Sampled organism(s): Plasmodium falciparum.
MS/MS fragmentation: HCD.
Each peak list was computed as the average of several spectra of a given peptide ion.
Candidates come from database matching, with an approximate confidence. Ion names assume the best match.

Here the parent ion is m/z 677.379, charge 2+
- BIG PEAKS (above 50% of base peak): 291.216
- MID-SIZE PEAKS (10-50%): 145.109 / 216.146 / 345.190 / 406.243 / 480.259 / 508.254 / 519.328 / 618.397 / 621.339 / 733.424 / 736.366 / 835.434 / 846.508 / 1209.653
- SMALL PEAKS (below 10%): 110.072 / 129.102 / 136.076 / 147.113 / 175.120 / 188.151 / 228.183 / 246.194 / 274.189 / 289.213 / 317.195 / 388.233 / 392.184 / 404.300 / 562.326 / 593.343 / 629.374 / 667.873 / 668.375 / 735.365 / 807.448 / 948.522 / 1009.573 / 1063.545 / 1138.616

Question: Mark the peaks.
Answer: 291.216 -> y1+ +K[iTRAQ4plex], 406.243 -> y2+ +D, 519.328 -> y3+ +I, 618.397 -> y4+ +V, 733.424 -> y5+ +D, 846.508 -> y6+ +L, 1009.573 -> y7+ +Y, 1138.616 -> y8+ +E, 216.146 -> b1+ +[iTRAQ4plex]-A, 345.190 -> b2+ +E, 508.254 -> b3+ +Y, 621.339 -> b4+ +L, 736.366 -> b5+ +D, 835.434 -> b6+ +V, 948.522 -> b7+ +I, 1063.545 -> b8+ +D, 274.189 -> y1-NH3+, 388.233 -> y2-H2O+, 188.151 -> a1+, 317.195 -> a2+, 480.259 -> a3+, 593.343 -> a4+, 807.448 -> a6+, 668.375 -> precursor-H2O++, 392.184 -> int YLD, 136.076 -> imm(Y), 145.109 -> cleaved tag

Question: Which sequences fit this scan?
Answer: [iTRAQ4plex]-AEYLDVIDK[iTRAQ4plex]
P(correct): 99%

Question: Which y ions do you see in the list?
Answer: y1, y2, y3, y4, y5, y6, y7 and y8.

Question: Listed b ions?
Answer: b1, b2, b3, b4, b5, b6, b7 and b8.

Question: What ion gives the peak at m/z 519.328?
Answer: The m/z 519.328 peak is y3+, meaning the last 3 residues (IDK), charge 1+.